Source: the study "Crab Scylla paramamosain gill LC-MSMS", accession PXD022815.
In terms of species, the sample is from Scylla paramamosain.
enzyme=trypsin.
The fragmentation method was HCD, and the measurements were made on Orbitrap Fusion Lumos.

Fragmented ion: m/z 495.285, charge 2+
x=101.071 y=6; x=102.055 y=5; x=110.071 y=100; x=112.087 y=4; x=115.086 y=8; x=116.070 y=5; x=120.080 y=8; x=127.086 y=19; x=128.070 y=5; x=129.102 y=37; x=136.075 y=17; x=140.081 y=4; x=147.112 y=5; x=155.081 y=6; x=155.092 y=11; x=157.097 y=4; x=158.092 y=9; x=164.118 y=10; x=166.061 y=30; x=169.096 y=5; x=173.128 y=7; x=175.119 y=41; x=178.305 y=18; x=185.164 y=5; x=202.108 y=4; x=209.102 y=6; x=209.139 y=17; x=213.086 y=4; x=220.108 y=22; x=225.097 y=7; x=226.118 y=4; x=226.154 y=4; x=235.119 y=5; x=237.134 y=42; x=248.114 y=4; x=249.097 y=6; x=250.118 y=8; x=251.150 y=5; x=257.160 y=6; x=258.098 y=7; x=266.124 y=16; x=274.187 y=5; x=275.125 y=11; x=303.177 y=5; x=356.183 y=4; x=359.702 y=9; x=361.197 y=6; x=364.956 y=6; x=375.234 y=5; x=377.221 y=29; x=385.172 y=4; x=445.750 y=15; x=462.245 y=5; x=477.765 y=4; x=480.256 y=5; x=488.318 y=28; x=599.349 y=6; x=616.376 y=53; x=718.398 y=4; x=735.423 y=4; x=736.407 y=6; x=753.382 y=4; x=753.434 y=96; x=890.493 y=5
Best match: VHHQLTVR (99%)
Modifications: none; Calculated monoisotopic mass: 988.5566 Da; Share of listed intensity explained: 60%; Observed mass: 988.555 Da; Order taken from the database: none
Peak identities:
| m/z | ion |
|---|---|
| 110.071 | Imm-H |
| 753.434 | y6 |
| 616.376 | y5 |
| 237.134 | b2 |
| 175.119 | y1 |
| 377.221 | y6++ |
| 488.318 | y4 |
| 209.139 | a2 |
| 266.124 | int(HQ) |
| 445.750 | y7++ |
| 275.125 | int(HH) |
| 158.092 | y1-NH3 |
| 599.349 | y5-NH3 |
| 736.407 | y6-NH3 |
| 101.071 | Imm-Q |
| 257.160 | y2-NH3 |
| 375.234 | y3 |
| 890.493 | y7 |
| 480.256 | int(HQLT) |
| 274.187 | y2 |
| 112.087 | Imm-R-NH3 |
| 356.183 | b3-H2O |
| 735.423 | y6-H2O |